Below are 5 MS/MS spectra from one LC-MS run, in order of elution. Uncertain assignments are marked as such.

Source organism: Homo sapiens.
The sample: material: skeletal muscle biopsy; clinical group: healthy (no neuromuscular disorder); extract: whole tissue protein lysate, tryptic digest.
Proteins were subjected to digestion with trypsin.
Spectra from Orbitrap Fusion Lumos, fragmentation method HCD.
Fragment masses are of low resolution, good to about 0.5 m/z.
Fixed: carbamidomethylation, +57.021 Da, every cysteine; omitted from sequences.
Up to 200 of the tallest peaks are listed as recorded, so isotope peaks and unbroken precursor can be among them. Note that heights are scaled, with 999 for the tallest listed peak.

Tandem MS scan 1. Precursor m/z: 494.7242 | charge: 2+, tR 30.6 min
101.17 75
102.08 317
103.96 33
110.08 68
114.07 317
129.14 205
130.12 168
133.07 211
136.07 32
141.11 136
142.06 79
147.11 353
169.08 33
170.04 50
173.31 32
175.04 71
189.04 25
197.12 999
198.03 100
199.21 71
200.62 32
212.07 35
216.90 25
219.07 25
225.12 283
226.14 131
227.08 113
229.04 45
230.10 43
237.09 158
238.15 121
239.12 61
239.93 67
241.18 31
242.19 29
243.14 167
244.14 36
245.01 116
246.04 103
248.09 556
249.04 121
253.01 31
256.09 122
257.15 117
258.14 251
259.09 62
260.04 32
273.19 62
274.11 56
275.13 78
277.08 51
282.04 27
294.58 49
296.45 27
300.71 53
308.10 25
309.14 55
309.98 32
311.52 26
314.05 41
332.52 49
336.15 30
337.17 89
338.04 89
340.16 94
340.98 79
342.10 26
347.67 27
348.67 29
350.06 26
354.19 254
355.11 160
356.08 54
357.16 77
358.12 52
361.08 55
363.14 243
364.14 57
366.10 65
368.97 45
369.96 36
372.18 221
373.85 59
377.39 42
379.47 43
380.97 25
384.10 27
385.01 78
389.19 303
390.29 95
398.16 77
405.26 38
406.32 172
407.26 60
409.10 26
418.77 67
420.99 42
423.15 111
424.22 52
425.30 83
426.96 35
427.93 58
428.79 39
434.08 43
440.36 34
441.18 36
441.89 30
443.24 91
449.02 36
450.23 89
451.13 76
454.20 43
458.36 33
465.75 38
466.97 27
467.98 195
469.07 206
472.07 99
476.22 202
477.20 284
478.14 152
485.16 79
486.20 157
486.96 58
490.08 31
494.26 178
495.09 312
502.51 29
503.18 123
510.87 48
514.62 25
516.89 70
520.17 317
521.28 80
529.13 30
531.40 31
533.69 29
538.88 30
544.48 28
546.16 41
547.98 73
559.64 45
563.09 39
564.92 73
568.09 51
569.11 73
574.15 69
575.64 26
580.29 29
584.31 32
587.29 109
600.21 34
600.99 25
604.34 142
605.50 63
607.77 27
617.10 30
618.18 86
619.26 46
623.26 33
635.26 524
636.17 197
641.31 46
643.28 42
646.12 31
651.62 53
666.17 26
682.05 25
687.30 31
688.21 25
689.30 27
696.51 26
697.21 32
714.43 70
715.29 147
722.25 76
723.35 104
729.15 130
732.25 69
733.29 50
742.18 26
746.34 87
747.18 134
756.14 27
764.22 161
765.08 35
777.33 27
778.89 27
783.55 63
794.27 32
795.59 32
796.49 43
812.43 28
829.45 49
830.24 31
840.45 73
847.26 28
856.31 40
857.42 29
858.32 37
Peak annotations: 147.11 y1 +K; 275.13 y2 +Q; 389.19 y3 +N; 520.17 y4 +M; 635.26 y5 +D; 764.22 y6 +E; 225.12 b2 +E(-18.01)L; 354.19 b3 +E; 600.21 b5 +DM; 258.14 y2-NH3; 372.18 y3-NH3; 503.18 y4-NH3; 746.34 y6-H2O; 336.15 b3-H2O; 197.12 a2; 390.29 y3 M+1; 521.28 y4 M+1; 636.17 y5 M+1; 765.08 y6 M+1
Possible sequences:
- E(-18.01)LEDMNQK 70%
- ELE(-18.01)DMNQK 20%
Too few site-determining ions to place the modification firmly.
Protein match: Troponin I, fast skeletal muscle (TNNI2, P48788)
Residues: 92-99

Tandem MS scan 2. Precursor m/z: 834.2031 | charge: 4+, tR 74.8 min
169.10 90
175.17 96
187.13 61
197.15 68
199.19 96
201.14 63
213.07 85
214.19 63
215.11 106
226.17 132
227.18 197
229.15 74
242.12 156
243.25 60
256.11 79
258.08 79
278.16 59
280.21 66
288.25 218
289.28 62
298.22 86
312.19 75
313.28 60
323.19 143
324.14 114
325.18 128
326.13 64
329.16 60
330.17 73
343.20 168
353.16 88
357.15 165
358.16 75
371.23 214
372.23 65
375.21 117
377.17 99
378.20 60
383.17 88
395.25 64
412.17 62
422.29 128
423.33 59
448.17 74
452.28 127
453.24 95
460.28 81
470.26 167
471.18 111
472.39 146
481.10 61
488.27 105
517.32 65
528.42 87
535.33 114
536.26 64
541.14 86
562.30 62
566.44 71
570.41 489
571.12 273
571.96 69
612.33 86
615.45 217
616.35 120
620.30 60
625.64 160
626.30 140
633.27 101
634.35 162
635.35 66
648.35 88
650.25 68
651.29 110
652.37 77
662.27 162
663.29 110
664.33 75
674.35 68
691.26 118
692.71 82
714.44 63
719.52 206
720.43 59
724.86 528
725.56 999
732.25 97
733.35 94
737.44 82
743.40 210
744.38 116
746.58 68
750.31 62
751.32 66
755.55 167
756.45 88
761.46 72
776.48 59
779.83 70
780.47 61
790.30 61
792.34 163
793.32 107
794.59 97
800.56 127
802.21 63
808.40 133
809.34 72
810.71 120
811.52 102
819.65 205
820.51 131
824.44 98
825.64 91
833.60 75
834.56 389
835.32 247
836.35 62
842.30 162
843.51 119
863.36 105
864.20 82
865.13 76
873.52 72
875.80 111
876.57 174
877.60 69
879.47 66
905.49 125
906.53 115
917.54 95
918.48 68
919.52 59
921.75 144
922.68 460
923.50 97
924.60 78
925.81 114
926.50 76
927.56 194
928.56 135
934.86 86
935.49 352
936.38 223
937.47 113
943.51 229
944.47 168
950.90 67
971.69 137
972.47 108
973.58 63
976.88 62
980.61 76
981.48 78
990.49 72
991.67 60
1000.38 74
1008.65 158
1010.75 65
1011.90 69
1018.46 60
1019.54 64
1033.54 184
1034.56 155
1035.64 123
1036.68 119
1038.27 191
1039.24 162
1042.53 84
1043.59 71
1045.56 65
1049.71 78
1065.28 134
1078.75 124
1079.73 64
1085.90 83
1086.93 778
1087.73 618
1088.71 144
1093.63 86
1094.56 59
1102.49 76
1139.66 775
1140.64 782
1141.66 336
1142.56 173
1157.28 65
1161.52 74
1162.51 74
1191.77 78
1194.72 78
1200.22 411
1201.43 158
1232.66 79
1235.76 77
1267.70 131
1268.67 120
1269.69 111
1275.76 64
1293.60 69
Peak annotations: 175.17 y1 +R; 343.20 y3 +PA; 528.42 y5 +GK; 615.45 y6 +S; 743.40 y7 +Q; 943.51 y9 +TV; 1042.53 y10 +V; 1139.66 y11 +P; 570.41 y11++; 1267.70 y12 +Q; 819.65 y15++ +QEL; 925.81 y17++ +VL; 1038.27 y19++ +PQ; 1086.93 y20++ +P; 724.86 y20+++; 375.21 b4; 488.27 b5 +L; 651.29 b6 +Y; 750.31 b7 +V; 935.49 b9 +NA; 1161.52 b11 +PE; 1033.54 b19++; 229.15 y2-NH3; 325.18 y3-H2O; 926.50 y9-NH3; 256.11 b3-H2O; 357.15 b4-H2O; 470.26 b5-H2O; 744.38 y7 M+1; 936.38 b9 M+1; 944.47 y9 M+1; 1043.59 y10 M+1; 1268.67 y12 M+1
Possible sequences:
- SSVTLYVNAPEPPQVLQELQPVTVQSGKPAR picked at isotope +1 80%

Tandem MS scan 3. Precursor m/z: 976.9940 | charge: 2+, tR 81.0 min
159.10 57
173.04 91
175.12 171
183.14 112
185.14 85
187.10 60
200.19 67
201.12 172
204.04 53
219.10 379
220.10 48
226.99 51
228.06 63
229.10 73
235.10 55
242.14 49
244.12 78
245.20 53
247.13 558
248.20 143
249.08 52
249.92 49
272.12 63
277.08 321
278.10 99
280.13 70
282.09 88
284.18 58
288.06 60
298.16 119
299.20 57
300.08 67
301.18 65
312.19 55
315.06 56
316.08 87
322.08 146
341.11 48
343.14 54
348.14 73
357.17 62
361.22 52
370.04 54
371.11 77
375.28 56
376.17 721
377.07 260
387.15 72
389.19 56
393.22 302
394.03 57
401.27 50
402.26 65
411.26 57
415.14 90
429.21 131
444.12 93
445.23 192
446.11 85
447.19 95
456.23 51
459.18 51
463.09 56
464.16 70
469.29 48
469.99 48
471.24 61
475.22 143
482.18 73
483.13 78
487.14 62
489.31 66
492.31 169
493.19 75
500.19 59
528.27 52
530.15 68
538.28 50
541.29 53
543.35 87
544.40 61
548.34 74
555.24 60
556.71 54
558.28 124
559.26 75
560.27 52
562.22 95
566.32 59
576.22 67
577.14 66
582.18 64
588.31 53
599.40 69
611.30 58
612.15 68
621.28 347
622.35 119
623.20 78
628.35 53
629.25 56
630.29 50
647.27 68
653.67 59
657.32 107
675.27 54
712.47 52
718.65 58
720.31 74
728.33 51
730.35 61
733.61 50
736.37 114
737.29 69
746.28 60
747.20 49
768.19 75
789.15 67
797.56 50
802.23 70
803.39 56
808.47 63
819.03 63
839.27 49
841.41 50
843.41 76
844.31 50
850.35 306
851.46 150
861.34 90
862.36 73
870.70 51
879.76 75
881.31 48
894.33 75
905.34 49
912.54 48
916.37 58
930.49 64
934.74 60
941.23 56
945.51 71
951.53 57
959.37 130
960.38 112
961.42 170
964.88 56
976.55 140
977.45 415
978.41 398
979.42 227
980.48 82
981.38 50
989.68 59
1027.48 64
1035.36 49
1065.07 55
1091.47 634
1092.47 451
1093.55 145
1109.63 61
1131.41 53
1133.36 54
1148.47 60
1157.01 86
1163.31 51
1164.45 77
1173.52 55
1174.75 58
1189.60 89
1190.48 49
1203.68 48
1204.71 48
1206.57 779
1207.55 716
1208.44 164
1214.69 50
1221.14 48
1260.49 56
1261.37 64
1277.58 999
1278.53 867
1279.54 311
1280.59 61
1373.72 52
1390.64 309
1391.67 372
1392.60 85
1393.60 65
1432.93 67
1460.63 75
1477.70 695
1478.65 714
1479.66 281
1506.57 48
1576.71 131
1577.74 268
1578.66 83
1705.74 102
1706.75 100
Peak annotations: 175.12 y1 +R; 322.08 y2 +F; 393.22 y3 +A; 492.31 y4 +V; 621.28 y5 +E; 736.37 y6 +D; 850.35 y7 +N; 1091.47 y9 +LQ; 1206.57 y10 +D; 1277.58 y11 +A; 1390.64 y12 +L; 1477.70 y13 +S; 1576.71 y14 +V; 1705.74 y15 +E; 247.13 b2 +VF; 376.17 b3 +E; 475.22 b4 +V; 562.22 b5 +S; 675.27 b6 +L; 861.34 b8 +AD; 961.42 y8-NH3; 1189.60 y10-NH3; 229.10 b2-H2O; 657.32 b6-H2O; 728.33 b7-H2O; 843.41 b8-H2O; 219.10 a2; 348.14 a3; 447.19 a4; 377.07 b3 M+1; 394.03 y3 M+1; 493.19 y4 M+1; 622.35 y5 M+1; 737.29 y6 M+1; 844.31 b8-H2O M+1; 851.46 y7 M+1; 1092.47 y9 M+1; 1190.48 y10-NH3 M+1; 1207.55 y10 M+1; 1278.53 y11 M+1; 1478.65 y13 M+1; 1706.75 y15 M+1
Possible sequences:
- VFEVSLADLQNDEVAFR picked at isotope +1 90%
Theoretical neutral mass: 1950.9687 Da

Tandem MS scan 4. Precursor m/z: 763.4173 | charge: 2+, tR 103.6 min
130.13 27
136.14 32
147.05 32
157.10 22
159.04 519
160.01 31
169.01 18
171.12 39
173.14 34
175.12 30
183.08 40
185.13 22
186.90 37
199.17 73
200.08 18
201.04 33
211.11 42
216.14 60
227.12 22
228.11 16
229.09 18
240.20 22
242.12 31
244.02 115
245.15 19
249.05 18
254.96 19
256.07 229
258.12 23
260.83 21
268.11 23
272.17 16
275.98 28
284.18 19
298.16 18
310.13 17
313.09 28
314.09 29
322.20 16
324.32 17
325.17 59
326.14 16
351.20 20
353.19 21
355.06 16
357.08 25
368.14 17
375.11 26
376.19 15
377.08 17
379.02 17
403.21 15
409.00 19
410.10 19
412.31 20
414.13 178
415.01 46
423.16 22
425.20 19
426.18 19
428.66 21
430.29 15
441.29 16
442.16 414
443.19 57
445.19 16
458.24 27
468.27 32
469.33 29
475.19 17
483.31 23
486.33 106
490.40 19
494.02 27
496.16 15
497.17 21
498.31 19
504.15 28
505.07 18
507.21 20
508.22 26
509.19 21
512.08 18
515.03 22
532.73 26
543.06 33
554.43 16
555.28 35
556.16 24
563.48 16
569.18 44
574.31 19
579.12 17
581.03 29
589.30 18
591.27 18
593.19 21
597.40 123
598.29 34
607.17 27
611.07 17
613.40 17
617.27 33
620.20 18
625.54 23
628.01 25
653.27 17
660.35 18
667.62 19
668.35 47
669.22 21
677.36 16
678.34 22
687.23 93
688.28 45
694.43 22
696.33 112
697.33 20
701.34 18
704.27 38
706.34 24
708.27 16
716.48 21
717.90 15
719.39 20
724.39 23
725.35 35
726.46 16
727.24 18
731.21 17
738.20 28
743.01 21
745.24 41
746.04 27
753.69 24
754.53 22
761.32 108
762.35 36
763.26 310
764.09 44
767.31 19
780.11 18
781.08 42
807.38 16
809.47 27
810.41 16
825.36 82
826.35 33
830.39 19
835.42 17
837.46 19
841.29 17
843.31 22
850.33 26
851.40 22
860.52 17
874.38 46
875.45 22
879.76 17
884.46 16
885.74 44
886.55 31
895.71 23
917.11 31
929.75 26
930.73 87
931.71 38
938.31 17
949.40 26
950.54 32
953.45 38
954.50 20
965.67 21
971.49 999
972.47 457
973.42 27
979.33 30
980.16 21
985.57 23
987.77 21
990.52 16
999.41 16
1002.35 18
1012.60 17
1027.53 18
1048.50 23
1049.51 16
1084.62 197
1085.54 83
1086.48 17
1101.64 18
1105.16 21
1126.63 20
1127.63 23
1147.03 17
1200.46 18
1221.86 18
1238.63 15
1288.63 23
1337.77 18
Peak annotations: 147.05 y1 +K; 375.11 y3 +VE; 504.15 y4 +E; 617.27 y5 +L; 704.27 y6 +S; 761.32 y7 +G; 874.38 y8 +I; 971.49 y9 +P; 486.33 y9++; 1084.62 y10 +I; 256.07 b3 +(+27.99)-GIG; 442.16 b4 +W; 555.28 b5 +I; 258.12 y2-H2O; 687.23 y6-NH3; 953.45 y9-H2O; 171.12 a2; 414.13 a4; 159.04 W immonium; 443.19 b4 M+1; 688.28 y6-NH3 M+1; 762.35 y7 M+1; 875.45 y8 M+1; 972.47 y9 M+1; 1085.54 y10 M+1
Possible sequences:
- (+27.99)-GIGWIPIGSLEVEK 90%
Theoretical neutral mass: 1524.8188 Da
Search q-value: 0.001
Protein match: Nebulin (NEB, P20929)
Residues: 1446-1459

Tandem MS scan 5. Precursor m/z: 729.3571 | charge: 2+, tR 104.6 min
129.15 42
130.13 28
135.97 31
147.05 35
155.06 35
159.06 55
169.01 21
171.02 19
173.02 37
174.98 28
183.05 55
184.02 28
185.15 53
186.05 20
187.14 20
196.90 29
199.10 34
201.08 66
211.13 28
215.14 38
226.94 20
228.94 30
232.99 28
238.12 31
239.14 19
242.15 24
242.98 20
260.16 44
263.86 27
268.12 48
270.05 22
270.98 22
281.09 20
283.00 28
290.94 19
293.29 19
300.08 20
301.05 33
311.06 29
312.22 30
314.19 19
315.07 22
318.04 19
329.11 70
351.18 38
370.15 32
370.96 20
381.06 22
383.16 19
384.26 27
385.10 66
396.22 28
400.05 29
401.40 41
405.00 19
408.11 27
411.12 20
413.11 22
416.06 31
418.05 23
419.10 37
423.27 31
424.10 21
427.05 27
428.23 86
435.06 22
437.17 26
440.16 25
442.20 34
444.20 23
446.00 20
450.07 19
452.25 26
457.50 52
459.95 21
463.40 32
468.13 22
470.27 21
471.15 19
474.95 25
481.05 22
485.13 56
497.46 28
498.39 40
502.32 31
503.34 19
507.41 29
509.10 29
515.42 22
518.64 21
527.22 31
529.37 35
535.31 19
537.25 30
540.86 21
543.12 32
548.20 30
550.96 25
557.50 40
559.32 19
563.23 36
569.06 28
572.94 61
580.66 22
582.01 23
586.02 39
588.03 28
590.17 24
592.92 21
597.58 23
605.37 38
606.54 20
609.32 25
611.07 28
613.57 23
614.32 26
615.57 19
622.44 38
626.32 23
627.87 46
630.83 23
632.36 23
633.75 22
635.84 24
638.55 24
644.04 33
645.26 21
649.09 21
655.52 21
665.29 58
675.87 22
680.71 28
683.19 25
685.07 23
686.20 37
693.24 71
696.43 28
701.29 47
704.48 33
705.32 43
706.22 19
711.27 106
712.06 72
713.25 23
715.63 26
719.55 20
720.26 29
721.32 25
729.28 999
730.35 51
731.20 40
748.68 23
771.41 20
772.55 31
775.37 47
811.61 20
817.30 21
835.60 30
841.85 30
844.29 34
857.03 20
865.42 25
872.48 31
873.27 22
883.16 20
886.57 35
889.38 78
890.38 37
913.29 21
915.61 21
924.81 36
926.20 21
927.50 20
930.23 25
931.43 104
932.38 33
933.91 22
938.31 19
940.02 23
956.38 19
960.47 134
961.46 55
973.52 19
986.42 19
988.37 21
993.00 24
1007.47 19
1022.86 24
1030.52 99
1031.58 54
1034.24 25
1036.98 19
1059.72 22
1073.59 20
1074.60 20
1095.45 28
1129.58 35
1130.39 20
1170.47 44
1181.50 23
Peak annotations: 174.98 y1 +R; 419.10 y3 +ML; 605.37 y5 +AD; 704.48 y6 +V; 775.37 y7 +A; 889.38 y8 +N; 960.47 y9 +A; 1073.59 y10 +I; 173.02 b2 +(+27.99)-SG; 385.10 b4 +DP; 498.39 b5 +I; 683.19 b7 +AN; 155.06 b2-H2O; 665.29 b7-H2O; 260.16 a3; 606.54 y5 M+1; 890.38 y8 M+1; 961.46 y9 M+1
Possible sequences:
- (+27.99)-SGDPIANAVADMLR 90%
Theoretical neutral mass: 1456.6980 Da
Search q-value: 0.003
Protein match: Tropomodulin-4 (TMOD4, Q9NZQ9)
Residues: 236-249